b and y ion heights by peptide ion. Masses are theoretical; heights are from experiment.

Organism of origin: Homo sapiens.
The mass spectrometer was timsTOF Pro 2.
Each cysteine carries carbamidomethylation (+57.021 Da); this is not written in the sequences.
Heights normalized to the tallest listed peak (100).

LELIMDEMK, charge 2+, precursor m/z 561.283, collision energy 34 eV
356.218 100 (b3)
243.134 91 (b2)
278.153 86 (y2)
522.223 78 (y4)
653.263 62 (y5)
766.347 58 (y6)
879.431 56 (y7)
469.302 55 (b4)
1008.474 38 (y8)

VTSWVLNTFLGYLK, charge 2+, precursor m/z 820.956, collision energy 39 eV
260.197 100 (y2)
423.260 97 (y3)
593.366 77 (y5)
841.482 75 (y7)
474.235 74 (b4)
1167.677 65 (y10)
573.303 60 (b5)
955.525 57 (y8)
1068.609 56 (y9)
480.282 55 (y4)
1440.789 45 (y12)
740.434 32 (y6)

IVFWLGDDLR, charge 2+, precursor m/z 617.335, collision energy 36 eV
575.278 100 (y5)
688.362 93 (y6)
288.203 61 (y2)
360.228 41 (b3)
1021.510 37 (y8)
546.307 33 (b4)
874.442 33 (y7)
403.230 28 (y3)
518.257 19 (y4)
1120.579 14 (y9)

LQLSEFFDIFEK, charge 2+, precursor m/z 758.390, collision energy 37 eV
423.224 100 (y3)
242.150 89 (b2)
651.335 55 (y5)
798.403 49 (y6)
1161.546 44 (y9)
980.472 37 (b8)
1274.630 25 (y10)
718.377 24 (b6)
945.472 10 (y7)
1074.514 10 (y8)

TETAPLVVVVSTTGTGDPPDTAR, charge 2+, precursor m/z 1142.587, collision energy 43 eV
656.336 100 (y6)
403.182 99 (b4)
712.388 74 (b7)
929.432 70 (y9)
613.319 65 (b6)
986.454 65 (y10)
1513.811 61 (b16)
910.524 56 (b9)
559.283 54 (y5)
771.363 52 (y7)
1628.838 51 (b17)
246.156 40 (y2)
1374.650 37 (y14)
1009.593 27 (b10)
811.456 26 (b8)
1188.549 24 (y12)
1096.625 23 (b11)
828.385 21 (y8)
1087.501 12 (y11)

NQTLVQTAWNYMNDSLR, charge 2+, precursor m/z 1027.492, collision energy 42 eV
556.309 100 (b5)
1198.531 99 (y9)
490.262 88 (y4)
898.409 82 (y7)
375.235 78 (y3)
1012.452 69 (y8)
344.156 68 (b3)
604.305 63 (y5)
735.345 53 (y6)
1269.568 53 (y10)
457.241 47 (b4)
1370.616 47 (y11)
785.415 46 (b7)
1042.532 42 (b9)
856.452 34 (b8)
684.367 30 (b6)
1498.674 12 (y12)
1156.575 9 (b10)

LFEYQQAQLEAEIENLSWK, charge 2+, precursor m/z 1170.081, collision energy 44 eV
1008.479 100 (b8)
681.324 92 (b5)
1459.743 80 (y12)
420.224 64 (y3)
1018.520 50 (y8)
1121.563 46 (b9)
647.351 22 (y5)

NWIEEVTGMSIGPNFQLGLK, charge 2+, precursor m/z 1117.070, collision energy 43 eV
771.367 100 (b6)
672.299 98 (b5)
916.525 98 (y8)
1147.509 81 (b10)
1173.663 67 (y11)
543.256 66 (b4)
973.547 58 (y9)
929.436 56 (b8)
558.361 35 (y5)
1086.631 35 (y10)
1060.477 25 (b9)
1462.772 11 (y14)

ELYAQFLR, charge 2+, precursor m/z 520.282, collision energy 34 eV
634.367 100 (y5)
563.330 68 (y4)
797.430 56 (y6)
288.203 55 (y2)
243.134 48 (b2)
435.271 38 (y3)
910.515 17 (y7)

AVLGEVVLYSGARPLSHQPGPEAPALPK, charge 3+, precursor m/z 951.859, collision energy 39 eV
939.515 100 (b18^2)
976.546 62 (y10)
879.493 60 (y9)
875.486 54 (b17^2)
769.920 49 (y15^2)
1093.589 45 (y21^2)
847.970 44 (y16^2)
944.545 44 (b9)
1129.600 43 (b22^2)
488.777 40 (y10^2)
357.250 39 (y3)
1165.119 37 (b23^2)
1315.737 37 (b13)
470.261 35 (b5)
912.000 34 (y18^2)
341.218 33 (b4)
668.398 33 (b7)
664.852 33 (y13^2)
781.482 32 (b8)
1037.047 32 (y20^2)
1143.124 32 (y22^2)
1257.179 32 (y24^2)
569.329 28 (b6)
1305.706 27 (b26^2)
1285.690 24 (y25^2)
525.340 23 (y5)
596.377 23 (y6)
1192.658 13 (y23^2)
955.516 12 (y19^2)

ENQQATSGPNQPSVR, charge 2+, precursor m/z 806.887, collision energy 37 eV
854.448 100 (y8)
941.480 75 (y9)
797.426 63 (y7)
1042.528 61 (y10)
372.151 49 (b3)
458.272 40 (y4)
500.210 35 (b4)
361.219 35 (y3)
759.327 33 (b7)
1113.565 29 (y11)
672.295 24 (b6)
1155.503 22 (b11)
571.247 19 (b5)
1241.623 18 (y12)
816.348 17 (b8)
700.374 16 (y6)
1252.555 16 (b12)
1027.444 10 (b10)
586.331 8 (y5)

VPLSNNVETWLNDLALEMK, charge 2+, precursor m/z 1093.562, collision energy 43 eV
724.399 100 (b7)
520.280 90 (y4)
407.196 74 (y3)
591.317 57 (y5)
511.287 51 (b5)
397.245 45 (b4)
853.441 42 (b8)
819.428 40 (y7)
954.489 40 (b9)
1367.695 40 (b12)
704.401 35 (y6)
1462.725 28 (y12)
1253.652 25 (b11)
625.330 24 (b6)
1232.634 23 (y10)
1140.568 22 (b10)
933.471 10 (y8)